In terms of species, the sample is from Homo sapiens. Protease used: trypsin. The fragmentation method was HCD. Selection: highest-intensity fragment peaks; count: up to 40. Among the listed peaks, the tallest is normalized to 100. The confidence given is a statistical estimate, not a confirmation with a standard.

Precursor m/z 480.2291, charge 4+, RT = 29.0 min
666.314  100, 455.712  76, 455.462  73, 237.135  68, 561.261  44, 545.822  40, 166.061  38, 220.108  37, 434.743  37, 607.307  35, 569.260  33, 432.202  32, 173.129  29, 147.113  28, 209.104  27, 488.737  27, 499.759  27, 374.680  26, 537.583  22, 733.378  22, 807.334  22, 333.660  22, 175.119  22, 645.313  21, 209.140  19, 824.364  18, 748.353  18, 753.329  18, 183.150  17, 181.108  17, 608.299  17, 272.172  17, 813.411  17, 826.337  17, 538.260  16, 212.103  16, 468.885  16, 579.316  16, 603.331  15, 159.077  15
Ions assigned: 175.119 -> y(1), 272.172 -> y(2), 432.202 -> y(3), 569.260 -> y(4), 666.314 -> y(5), 333.660 -> y(5)++, 826.337 -> y(6), 537.583 -> y(13)+++, 561.261 -> y(14)+++, 455.462 -> y(15)++++, 237.135 -> b(2), 209.140 -> a(2), 455.712 -> y(15)++++ iso1
Shortlist:
  VHAPREGPFTC(+57.02)PHC(+57.02)PR: secure
Mods: carbamidomethylation on C11 and carbamidomethylation on C14; Mass error: -0.7 ppm; From protein: Zinc finger protein 646 (ZNF646, O15015); Organism: Homo sapiens; Residues whose order the peaks leave open: P4-T10